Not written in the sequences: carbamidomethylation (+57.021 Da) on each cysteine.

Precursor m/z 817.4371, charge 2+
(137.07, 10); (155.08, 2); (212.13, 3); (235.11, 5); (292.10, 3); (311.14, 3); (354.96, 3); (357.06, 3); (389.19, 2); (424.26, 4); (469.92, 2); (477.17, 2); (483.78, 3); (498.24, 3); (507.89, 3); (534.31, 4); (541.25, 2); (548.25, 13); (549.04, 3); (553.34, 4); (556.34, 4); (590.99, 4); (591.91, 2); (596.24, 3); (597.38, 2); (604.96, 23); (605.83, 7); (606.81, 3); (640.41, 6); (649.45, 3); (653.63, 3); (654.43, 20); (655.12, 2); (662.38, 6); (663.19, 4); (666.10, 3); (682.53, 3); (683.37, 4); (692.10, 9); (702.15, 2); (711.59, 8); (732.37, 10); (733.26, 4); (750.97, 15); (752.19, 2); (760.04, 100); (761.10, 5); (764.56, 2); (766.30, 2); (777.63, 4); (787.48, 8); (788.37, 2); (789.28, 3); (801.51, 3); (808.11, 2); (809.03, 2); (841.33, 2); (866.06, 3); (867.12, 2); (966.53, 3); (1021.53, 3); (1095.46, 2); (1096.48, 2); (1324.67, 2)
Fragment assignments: y(1) 155.08, y(2) 212.13, y(3) 311.14, y(4) 424.26, y(5) 553.34, y(7) 787.48, y(9) 1021.53, y(11) 1324.67, y(13)++ 760.04, y(1)-H2O 137.07, y(13)-H2O++ 750.97, b(3)-H2O 292.10, b(5)-NH3 596.24, b(6)-H2O 692.10, y(7) isotope 788.37
Best match: DPPHR(+10.01)PHPHELVGK(+8.01)
Assignment confidence: very high
Formula: C60[13C]12H110N18[15N]6O19; Calculated mass: 1632.8604 Da; Cleavages seen: 9 of 13; Source protein: Transcription factor p65 (RELA, Q04206)

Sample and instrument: The sample was obtained from Homo sapiens. Mass spectrometer: Orbitrap Fusion. The fragment scans are low resolution (about ±0.5 m/z).